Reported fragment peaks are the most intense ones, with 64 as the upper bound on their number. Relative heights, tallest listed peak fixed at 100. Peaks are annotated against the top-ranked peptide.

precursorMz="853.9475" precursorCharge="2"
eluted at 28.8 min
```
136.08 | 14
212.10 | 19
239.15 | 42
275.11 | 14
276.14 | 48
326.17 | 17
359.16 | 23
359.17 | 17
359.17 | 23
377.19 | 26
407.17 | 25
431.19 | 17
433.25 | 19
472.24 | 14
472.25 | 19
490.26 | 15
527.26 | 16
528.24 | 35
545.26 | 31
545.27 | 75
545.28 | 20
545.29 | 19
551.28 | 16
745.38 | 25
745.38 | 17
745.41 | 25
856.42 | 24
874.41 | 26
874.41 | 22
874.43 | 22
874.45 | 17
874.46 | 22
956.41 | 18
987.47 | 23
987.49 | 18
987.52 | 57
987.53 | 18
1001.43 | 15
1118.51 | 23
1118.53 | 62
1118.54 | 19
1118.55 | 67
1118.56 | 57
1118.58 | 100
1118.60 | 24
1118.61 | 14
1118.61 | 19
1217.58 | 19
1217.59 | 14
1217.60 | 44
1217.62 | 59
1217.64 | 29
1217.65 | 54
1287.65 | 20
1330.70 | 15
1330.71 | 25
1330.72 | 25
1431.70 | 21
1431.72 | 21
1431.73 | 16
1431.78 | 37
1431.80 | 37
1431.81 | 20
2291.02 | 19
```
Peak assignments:
m/z 545.27: y5
m/z 745.38: y7 +TV
m/z 874.43: y8 +E
m/z 987.52: y9 +L
m/z 1118.55: y10 +M
m/z 1217.62: y11 +V
m/z 1330.71: y12 +L
m/z 1431.73: y13 +T
m/z 276.14: b2 +FQ
m/z 377.19: b3 +T
m/z 490.26: b4 +L
m/z 431.19: y4-NH3
m/z 527.26: y5-H2O
m/z 528.24: y5-NH3
m/z 856.42: y8-H2O
m/z 359.17: b3-H2O
m/z 472.25: b4-H2O
Matches: {"FQTLVMLETVPRSGE": "99%"}
Modified residues: none
Elemental formula: C75H123N19O24S
Calculated monoisotopic mass: 1705.8709 Da
Precursor mass error: +5.6 ppm
Cleavages seen: 8 of 14

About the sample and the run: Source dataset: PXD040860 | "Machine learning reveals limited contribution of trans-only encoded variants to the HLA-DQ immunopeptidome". The sample was prepared from Homo sapiens. Sample conditions: run type: fraction series; strain: IHW09013; material: HLA-homozygous B lymphoblastoid cells; medium: RPMI with 15% fetal bovine serum and sodium pyruvate; extract: HLA-DQ-bound peptides (SPVL3 antibody affinity eluate); fraction: RP-HPLC fraction 23. Digestion: none; peptides measured without protease treatment. The data come from TripleTOF 5600.